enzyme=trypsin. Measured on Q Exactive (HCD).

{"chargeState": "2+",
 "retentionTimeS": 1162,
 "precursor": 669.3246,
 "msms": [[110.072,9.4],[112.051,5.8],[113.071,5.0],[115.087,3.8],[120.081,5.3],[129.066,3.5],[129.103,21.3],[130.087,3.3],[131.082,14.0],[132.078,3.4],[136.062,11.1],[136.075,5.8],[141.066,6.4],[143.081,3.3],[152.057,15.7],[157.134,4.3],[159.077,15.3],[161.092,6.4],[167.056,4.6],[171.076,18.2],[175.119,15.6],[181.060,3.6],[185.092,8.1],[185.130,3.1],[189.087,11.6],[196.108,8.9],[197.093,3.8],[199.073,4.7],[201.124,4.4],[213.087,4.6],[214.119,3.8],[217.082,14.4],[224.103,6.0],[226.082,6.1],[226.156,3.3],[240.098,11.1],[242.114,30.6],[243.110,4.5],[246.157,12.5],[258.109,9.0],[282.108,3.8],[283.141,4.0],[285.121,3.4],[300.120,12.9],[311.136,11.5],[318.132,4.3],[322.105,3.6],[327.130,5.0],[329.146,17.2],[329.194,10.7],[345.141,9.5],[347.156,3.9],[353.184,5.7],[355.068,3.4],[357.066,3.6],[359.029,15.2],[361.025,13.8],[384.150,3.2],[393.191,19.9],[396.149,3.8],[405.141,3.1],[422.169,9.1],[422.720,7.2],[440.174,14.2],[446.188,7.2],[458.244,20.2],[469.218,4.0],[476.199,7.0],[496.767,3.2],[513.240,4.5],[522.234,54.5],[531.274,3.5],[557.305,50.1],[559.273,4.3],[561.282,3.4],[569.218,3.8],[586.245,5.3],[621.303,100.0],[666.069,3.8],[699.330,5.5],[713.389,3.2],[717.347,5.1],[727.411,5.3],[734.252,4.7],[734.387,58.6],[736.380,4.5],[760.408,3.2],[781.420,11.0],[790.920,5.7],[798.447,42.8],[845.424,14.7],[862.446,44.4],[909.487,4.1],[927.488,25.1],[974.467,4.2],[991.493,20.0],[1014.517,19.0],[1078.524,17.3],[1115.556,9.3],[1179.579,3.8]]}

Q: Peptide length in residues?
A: A total of 12 residues.

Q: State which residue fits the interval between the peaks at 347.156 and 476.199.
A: Observed difference: 129.043. Matching residue: glutamate (E). Residue mass: 129.043.

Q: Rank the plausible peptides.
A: GTTSEQIVEM(+15.99)AR, 99%

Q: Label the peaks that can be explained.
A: 131.082 is a2; 141.066 is b2-H2O; 159.077 is b2; 161.092 is internal TS-CO; 171.076 is internal TS-H2O; 175.119 is y1; 189.087 is internal TS; 199.073 is internal SE-H2O; 217.082 is internal SE; 240.098 is internal EQ-H2O; 242.114 is b3-H2O; 246.157 is y2; 258.109 is internal EQ; 300.120 is internal TSE-H2O; 318.132 is internal TSE; 327.130 is internal SEQ-H2O; 329.146 is b4-H2O; 329.194 is y3-CH4SO; 345.141 is internal SEQ; 347.156 is b4; 393.191 is y3; 422.720 is y7-H2O(2+); 446.188 is internal TSEQ; 476.199 is b5; 522.234 is y4; 557.305 is y5-CH4SO; 586.245 is b6-H2O; 621.303 is y5; 699.330 is b7-H2O; 717.347 is b7; 734.387 is y6; 798.447 is y7-CH4SO; 845.424 is y7-NH3; 862.446 is y7; 927.488 is y8-CH4SO; 974.467 is y8-NH3; 991.493 is y8; 1014.517 is y9-CH4SO; 1078.524 is y9; 1179.579 is y10